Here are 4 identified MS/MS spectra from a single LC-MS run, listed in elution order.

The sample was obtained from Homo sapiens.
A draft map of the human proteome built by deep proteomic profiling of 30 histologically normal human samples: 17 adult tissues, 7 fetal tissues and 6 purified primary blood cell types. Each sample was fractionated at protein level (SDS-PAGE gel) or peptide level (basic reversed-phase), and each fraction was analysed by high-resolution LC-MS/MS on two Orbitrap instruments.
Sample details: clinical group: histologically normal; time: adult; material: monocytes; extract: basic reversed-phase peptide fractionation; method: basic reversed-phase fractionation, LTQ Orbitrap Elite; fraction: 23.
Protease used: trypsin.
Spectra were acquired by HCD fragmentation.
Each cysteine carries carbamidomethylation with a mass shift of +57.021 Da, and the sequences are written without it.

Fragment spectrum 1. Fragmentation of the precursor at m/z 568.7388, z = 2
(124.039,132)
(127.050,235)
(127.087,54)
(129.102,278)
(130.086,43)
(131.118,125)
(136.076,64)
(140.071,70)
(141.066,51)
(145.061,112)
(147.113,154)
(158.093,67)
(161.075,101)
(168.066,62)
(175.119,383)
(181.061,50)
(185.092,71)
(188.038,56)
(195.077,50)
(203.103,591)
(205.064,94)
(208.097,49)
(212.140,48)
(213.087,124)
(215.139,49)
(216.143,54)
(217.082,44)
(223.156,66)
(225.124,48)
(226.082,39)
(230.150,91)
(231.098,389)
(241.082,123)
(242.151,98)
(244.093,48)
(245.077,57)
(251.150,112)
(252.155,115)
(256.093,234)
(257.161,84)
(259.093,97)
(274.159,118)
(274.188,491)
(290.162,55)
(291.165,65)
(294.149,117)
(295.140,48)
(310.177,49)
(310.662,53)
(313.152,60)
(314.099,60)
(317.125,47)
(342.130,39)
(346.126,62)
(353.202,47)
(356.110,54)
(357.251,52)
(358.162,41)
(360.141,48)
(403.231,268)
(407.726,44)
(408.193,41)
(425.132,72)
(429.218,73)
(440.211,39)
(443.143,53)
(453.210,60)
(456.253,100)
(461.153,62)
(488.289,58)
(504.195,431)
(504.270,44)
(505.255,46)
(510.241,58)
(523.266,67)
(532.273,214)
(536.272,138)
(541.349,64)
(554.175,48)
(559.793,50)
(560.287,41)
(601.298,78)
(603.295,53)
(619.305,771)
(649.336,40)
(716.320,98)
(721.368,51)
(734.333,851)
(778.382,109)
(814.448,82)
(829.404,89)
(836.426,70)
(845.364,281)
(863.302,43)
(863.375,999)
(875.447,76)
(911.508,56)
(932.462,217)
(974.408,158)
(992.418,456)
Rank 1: [Carbamyl]-TEEDSEEVR 99%
What each peak is: 175.119 is y1, 274.188 is y2, 403.231 is y3, 532.273 is y4, 619.305 is y5, 734.333 is y6, 863.375 is y7, 992.418 is y8, 145.061 is b1, 158.093 is y1-NH3, 257.161 is y2-NH3, 601.298 is y5-H2O, 716.320 is y6-H2O, 845.364 is y7-H2O, 974.408 is y8-H2O, 256.093 is b2-H2O, 217.082 is int(SE), 231.098 is int(EE-CO), 241.082 is int(EE-H2O), 245.077 is int(ED), 259.093 is int(EE), 346.126 is int(SEE), 358.162 is int(EEV), 461.153 is int(EEDS)

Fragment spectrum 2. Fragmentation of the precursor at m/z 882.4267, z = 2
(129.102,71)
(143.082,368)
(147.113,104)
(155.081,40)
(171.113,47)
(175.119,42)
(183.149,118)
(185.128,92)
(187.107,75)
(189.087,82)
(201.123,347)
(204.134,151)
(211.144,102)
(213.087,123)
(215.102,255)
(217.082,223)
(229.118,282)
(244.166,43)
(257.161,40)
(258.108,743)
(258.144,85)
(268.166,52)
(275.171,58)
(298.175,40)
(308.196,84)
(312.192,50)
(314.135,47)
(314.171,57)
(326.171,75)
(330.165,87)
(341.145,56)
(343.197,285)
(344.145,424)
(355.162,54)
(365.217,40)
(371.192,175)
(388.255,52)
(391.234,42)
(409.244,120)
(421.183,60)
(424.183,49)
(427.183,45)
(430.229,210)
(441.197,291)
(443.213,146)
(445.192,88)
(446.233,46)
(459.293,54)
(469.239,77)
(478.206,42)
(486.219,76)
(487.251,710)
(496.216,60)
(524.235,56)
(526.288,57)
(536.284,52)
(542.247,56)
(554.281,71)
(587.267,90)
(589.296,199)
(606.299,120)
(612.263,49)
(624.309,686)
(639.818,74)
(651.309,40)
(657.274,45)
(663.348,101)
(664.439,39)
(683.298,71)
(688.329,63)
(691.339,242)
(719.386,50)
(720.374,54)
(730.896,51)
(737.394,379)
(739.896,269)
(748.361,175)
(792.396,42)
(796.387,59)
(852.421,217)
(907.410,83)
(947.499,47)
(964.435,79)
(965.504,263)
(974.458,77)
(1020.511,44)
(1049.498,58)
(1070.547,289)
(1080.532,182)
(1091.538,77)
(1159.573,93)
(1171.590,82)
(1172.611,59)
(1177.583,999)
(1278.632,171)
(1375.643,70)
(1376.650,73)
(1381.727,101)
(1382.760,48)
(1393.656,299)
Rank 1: [Carbamyl]-VDIDTPDIDIHGPEGK 99%
What each peak is: 147.113 is y1, 204.134 is y2, 430.229 is y4, 487.251 is y5, 624.309 is y6, 737.394 is y7, 852.421 is y8, 965.504 is y9, 1080.532 is y10, 1177.583 is y11, 589.296 is y11²⁺, 1278.632 is y12, 639.818 is y12²⁺, 1393.656 is y13, 143.082 is b1, 258.108 is b2, 371.192 is b3, 486.219 is b4, 587.267 is b5, 129.102 is y1-H2O, 187.107 is y2-NH3, 469.239 is y5-H2O, 606.299 is y6-H2O, 719.386 is y7-H2O, 720.374 is y7-NH3, 947.499 is y9-H2O, 1159.573 is y11-H2O, 1375.643 is y13-H2O, 688.329 is y13-H2O²⁺, 343.197 is a3, 155.081 is int(GP), 189.087 is int(DT-CO), 201.123 is int(DI-CO), 213.087 is int(PD), 217.082 is int(DT), 229.118 is int(DI), 314.135 is int(DTP), 326.171 is int(PDI), 330.165 is int(IDT), 341.145 is int(GPEG), 344.145 is int(DID), 421.183 is int(HGPE), 441.197 is int(PDID), 445.192 is int(DIDT), 554.281 is int(PDIDI), 691.339 is int(PDIDIH), 1376.650 is y13-H2O iso1

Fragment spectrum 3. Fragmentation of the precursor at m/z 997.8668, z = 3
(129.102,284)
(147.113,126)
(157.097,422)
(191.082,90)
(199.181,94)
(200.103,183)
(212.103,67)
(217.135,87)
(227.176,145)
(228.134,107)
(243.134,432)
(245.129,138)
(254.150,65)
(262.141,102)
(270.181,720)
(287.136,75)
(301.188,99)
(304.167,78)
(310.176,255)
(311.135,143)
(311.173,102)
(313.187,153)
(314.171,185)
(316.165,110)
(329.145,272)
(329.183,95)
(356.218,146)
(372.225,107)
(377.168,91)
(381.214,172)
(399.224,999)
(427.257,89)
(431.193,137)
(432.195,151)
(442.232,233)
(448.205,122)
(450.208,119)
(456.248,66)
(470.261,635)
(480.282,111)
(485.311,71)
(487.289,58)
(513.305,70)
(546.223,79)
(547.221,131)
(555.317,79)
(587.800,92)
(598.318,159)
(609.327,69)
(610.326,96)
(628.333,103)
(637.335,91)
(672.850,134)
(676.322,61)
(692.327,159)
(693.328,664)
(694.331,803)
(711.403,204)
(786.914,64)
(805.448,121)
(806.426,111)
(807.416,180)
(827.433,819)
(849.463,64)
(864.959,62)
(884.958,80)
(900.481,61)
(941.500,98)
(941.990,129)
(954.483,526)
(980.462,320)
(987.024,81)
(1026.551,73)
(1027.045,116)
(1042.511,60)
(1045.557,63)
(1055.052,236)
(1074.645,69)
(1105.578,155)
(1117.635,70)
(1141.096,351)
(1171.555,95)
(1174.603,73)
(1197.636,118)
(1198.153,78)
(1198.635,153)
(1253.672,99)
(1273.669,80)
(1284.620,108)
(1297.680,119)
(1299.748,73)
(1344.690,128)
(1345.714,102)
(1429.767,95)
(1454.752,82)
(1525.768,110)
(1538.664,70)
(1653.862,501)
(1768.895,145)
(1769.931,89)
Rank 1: [Carbamyl]-LLEAQIATGGIIDPEESHRLPVEVAYK 99%
What each peak is: 147.113 is y1, 310.176 is y2, 381.214 is y3, 480.282 is y4, 609.327 is y5, 805.448 is y7, 1653.862 is y14, 827.433 is y14²⁺, 1768.895 is y15, 1026.551 is y18²⁺, 1055.052 is y19²⁺, 1105.578 is y20²⁺, 1141.096 is y21²⁺, 1197.636 is y22²⁺, 157.097 is b1, 270.181 is b2, 399.224 is b3, 470.261 is b4, 598.318 is b5, 711.403 is b6, 1297.680 is b24-NH3²⁺, 129.102 is a1, 199.181 is int(II-CO), 200.103 is int(AQ), 227.176 is int(II), 228.134 is int(GGI), 243.134 is int(LE), 287.136 is int(ATGG), 311.135 is int(EAQ-H2O), 313.187 is int(AQI), 314.171 is int(LEA), 329.145 is int(EAQ), 329.183 is int(TGGI), 442.232 is int(LEAQ), 1027.045 is y18²⁺ iso1

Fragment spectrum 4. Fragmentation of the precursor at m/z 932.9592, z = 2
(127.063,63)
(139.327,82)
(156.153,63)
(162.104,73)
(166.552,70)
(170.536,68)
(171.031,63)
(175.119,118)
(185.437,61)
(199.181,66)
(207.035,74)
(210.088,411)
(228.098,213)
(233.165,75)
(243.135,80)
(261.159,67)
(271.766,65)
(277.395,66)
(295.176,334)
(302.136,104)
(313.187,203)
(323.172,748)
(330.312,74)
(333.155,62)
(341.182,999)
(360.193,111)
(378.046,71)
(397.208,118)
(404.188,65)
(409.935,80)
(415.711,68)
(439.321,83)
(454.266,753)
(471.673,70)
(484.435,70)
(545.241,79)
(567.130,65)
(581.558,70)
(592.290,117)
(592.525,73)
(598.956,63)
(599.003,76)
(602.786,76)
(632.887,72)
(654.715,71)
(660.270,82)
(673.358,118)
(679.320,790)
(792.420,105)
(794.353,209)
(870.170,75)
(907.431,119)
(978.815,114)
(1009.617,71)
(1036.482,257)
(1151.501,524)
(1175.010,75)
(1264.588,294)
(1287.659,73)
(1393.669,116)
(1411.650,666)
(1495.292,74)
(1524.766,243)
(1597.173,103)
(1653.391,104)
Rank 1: [Carbamyl]-PSIIFIDEIDSLCGSR 99%
What each peak is: 175.119 is y1, 592.290 is y5, 679.320 is y6, 794.353 is y7, 907.431 is y8, 1036.482 is y9, 1151.501 is y10, 1264.588 is y11, 1411.650 is y12, 228.098 is b2, 341.182 is b3, 454.266 is b4, 210.088 is b2-H2O, 323.172 is b3-H2O, 313.187 is a3, 233.165 is int(IF-CO), 243.135 is int(EI), 261.159 is int(IF)